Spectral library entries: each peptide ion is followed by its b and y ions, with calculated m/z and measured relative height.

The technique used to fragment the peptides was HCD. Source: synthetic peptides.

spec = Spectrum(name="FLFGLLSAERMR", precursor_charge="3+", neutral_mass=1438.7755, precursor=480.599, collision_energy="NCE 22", masses=np.array([175.119,261.160,375.190,408.228,431.732,462.261,465.250,488.274,516.785,578.334,590.319,646.861]), heights=np.array([0.002,0.129,0.008,0.008,0.018,0.011,0.002,0.017,0.158,0.002,1.000,0.099]), ann=["y1","b2","y6^2","b3","y7^2","y3","b4","y8^2","y9^2","b5","y10^2","y11^2"])

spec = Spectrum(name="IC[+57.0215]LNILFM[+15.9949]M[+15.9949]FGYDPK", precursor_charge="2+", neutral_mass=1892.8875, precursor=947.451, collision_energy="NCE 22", masses=np.array([147.113,244.166,274.122,359.193,387.206,501.249,522.256,579.277,614.333,697.330,726.346,727.417,754.352,810.894,873.381,874.486,890.909,1020.417,1167.485,1280.569,1315.625,1372.646,1393.653,1507.696,1535.709,1620.780,1650.736]), heights=np.array([0.018,1.000,0.378,0.325,0.171,0.375,0.089,0.168,0.479,0.008,0.083,0.186,0.022,0.109,0.101,0.068,0.065,0.235,0.492,0.570,0.060,0.027,0.125,0.151,0.090,0.085,0.272]), ann=["y1","y2","b2","y3","b3","b4","y4","y5","b5","y11^2","y6","b6","y12^2","y13^2","y7","b7","y14^2","y8","y9","y10","b10","b11","y11","y12","b12","y13","b13"])

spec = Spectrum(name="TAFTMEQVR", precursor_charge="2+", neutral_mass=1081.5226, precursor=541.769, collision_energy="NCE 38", masses=np.array([173.092,175.119,274.187,320.160,402.246,421.208,531.289,662.329,763.377,910.445,981.482]), heights=np.array([0.658,0.682,0.180,0.100,0.281,0.034,0.441,0.772,1.000,0.708,0.098]), ann=["b2","y1","y2","b3","y3","b4","y4","y5","y6","y7","y8"])

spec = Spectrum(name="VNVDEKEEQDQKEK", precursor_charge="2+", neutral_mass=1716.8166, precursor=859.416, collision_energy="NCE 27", masses=np.array([214.119,276.155,404.250,532.309,752.860,786.363,943.437,1033.480,1161.575,1186.522,1290.617,1442.676]), heights=np.array([0.823,0.428,0.347,0.656,0.634,1.000,0.342,0.517,0.400,0.341,0.480,0.347]), ann=["b2","y2","y3","y4","y12^2","b13^2","b8","y8","y9","b10","y10","b12"])

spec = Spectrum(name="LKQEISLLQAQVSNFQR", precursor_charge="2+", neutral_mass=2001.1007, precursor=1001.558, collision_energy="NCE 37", masses=np.array([175.119,242.186,303.178,370.245,450.246,499.287,564.289,612.372,651.321,699.404,750.389,752.418,812.488,878.448,925.572,949.485,1077.544,1190.628,1303.712,1390.744,1503.828,1632.870,1760.929]), heights=np.array([0.380,0.417,0.089,0.430,0.131,0.246,0.122,0.110,0.463,0.101,0.250,0.019,0.073,0.312,0.040,0.686,0.850,0.775,0.365,1.000,0.327,0.229,0.097]), ann=["y1","b2","y2","b3","y3","b4","y4","b5","y5","b6","y6","y13^2","b7","y7","b8","y8","y9","y10","y11","y12","y13","y14","y15"])

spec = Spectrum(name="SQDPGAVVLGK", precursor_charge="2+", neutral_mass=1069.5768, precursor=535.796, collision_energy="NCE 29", masses=np.array([147.113,204.134,216.098,317.218,331.125,370.737,416.287,428.178,428.250,492.280,515.355,556.236,586.392,643.414,655.305,740.466,754.373,855.493,867.457]), heights=np.array([0.018,0.088,0.574,0.111,0.378,0.163,0.127,0.004,0.041,0.007,0.060,0.012,0.028,0.100,0.015,1.000,0.018,0.560,0.009]), ann=["y1","y2","b2","y3","b3","y8^2","y4","b4","y9^2","y10^2","y5","b6","y6","y7","b7","y8","b8","y9","b9"])

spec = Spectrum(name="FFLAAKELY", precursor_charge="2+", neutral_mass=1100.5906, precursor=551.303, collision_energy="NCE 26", masses=np.array([182.081,295.144,404.234,408.228,424.208,460.766,477.768,479.265,550.302,552.303,623.340,678.397,694.377,807.461,920.524,954.529]), heights=np.array([0.244,0.690,0.078,0.160,0.011,0.013,0.022,0.042,0.023,0.093,0.263,0.011,0.528,1.000,0.185,0.092]), ann=["y1","b2","y7^2","b3","y3","b8^2","y8^2","b4","b5","y4","y5","b6","y6","y7","b8","y8"])

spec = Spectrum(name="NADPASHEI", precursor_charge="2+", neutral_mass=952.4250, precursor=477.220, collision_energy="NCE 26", masses=np.array([132.102,186.087,301.114,327.166,398.203,485.235,653.325,768.352,839.389]), heights=np.array([0.591,0.723,0.405,0.284,0.101,0.091,1.000,0.270,0.054]), ann=["y1","b2","b3","y6^2","y3","y4","y6","y7","y8"])

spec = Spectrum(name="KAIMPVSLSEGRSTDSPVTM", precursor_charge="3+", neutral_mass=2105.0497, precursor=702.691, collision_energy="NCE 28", masses=np.array([150.058,200.139,251.106,313.223,444.264,447.227,534.259,635.353,640.385,678.869,727.417,729.393,786.906,830.422,840.501,878.949,928.483,979.007,989.485]), heights=np.array([0.381,0.034,0.829,0.051,0.187,0.072,0.016,0.030,0.033,0.020,0.049,0.021,0.206,0.635,0.035,0.101,1.000,0.200,0.022]), ann=["y1","b2","y2","b3","b4","y4","y5","b12^2","b6","b13^2","b7","b14^2","b15^2","b16^2","b8","b17^2","b18^2","b19^2","y19^2"])

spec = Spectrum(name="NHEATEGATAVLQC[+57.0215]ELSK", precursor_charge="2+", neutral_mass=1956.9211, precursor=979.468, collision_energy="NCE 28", masses=np.array([252.109,381.152,452.189,553.237,636.302,682.279,764.361,810.338,877.445,922.446,976.513,1081.491,1148.598,1276.657,1506.747,1577.784]), heights=np.array([1.000,0.657,0.593,0.170,0.249,0.215,0.170,0.198,0.301,0.302,0.211,0.617,0.240,0.288,0.245,0.213]), ann=["b2","b3","b4","b5","y5","b6","y6","b8","y7","y17^2","y8","b11","y10","y12","y14","y15"])

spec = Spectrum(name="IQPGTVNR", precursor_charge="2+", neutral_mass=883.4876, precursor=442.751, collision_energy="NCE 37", masses=np.array([175.119,242.150,289.162,322.180,388.230,489.278,546.299,643.352]), heights=np.array([0.211,0.137,0.033,0.089,0.041,0.061,0.235,1.000]), ann=["y1","b2","y2","y6^2","y3","y4","y5","y6"])

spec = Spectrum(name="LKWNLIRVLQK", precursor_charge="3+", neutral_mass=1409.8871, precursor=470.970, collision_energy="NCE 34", masses=np.array([147.113,242.186,275.171,322.216,378.758,388.255,428.266,435.300,462.793,487.324,492.322,512.327,542.309,585.361,632.898,643.425,649.409,655.393,756.509,869.593,924.578,983.636,1136.730,1169.715]), heights=np.array([0.260,0.155,0.085,0.007,0.022,0.053,0.105,0.065,0.060,0.039,0.262,0.109,0.028,1.000,0.017,0.138,0.366,0.039,0.237,0.276,0.007,0.345,0.008,0.087]), ann=["y1","b2","y2","y5^2","y6^2","y3","b3","y7^2","b7^2","y4","y8^2","b8^2","b4","y9^2","b10^2","y5","y10^2","b5","y6","y7","b7","y8","b9","y9"])

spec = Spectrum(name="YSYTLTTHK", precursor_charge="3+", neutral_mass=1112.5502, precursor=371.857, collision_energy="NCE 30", masses=np.array([142.589,147.113,193.113,243.637,251.103,284.172,300.179,350.703,385.219,414.166,432.235,475.751,486.267,515.214,599.351,700.399,863.462]), heights=np.array([0.013,0.341,0.018,0.088,0.650,0.727,0.028,0.057,0.504,0.027,0.072,0.021,0.965,0.065,0.538,1.000,0.031]), ann=["y2^2","y1","y3^2","y4^2","b2","y2","y5^2","y6^2","y3","b3","y7^2","y8^2","y4","b4","y5","y6","y7"])